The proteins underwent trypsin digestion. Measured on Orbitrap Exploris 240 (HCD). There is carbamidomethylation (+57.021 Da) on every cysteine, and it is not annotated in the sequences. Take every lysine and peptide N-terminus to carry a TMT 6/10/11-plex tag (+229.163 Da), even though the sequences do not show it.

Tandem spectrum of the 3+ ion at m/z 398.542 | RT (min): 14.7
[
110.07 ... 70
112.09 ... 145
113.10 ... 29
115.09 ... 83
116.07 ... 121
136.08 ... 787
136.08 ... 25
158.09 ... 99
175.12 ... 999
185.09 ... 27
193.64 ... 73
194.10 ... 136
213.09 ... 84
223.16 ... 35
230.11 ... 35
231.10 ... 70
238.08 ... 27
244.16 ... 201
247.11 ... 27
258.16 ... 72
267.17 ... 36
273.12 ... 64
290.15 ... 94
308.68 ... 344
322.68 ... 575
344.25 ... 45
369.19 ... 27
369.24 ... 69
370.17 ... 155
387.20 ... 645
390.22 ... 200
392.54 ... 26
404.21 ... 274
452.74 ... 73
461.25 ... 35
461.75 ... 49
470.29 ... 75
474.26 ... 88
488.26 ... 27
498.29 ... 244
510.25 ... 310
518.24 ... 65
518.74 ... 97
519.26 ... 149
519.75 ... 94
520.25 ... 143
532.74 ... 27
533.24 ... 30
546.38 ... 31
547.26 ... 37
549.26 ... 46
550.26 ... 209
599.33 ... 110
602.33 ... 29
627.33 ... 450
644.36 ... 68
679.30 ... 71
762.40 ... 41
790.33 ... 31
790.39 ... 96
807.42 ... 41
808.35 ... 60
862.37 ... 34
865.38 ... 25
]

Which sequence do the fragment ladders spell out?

The uncharged mass of the precursor at m/z 398.542 (3+) is 1192.604 Da.

With water plus a proton (19.018) as the starting point, the y ladder from the C-terminus reads:
y1 175.12: +156.10 = R
y2 290.15: +115.03 = D
y3 387.20: +97.05 = P
y4 550.26: +163.06 = Y
y5 679.30: +129.04 = E
y6 808.35: +129.05 = E
MH+ minus the last y ion: 385.26 = R with the terminal +229.16

b series | from N-terminus | start H+ (1.007):
b? 644.36: +643.35 = a gap, not read here
b? 807.42: +163.06 = Y
MH+ - H2O - last b ion: 368.18 = a gap, not read here

The match is the peptide REEYPDR. Its calculated mass is 1192.604 Da.

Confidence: confident
Annotated peaks:
imm. R-NH3	112.09
imm. Y	136.08
y1-NH3+	158.09
y1+	175.12
internal PD-CO	185.09
b1++	193.64
y3++	194.10
internal PD	213.09
b2++	258.16
y2-NH3+	273.12
y2+	290.15
b3++	322.68
y3-H2O+	369.19
y3-NH3+	370.17
y3+	387.20
precursor-H2O+++	392.54
b4++	404.21
b5++	452.74
b2-NH3+	498.29
b6++	510.25
y4-NH3+	533.24
y4+	550.26
b3-NH3+	627.33
b3+	644.36
y5+	679.30
y6-H2O+	790.33
b4-NH3+	790.39
b4+	807.42
y6+	808.35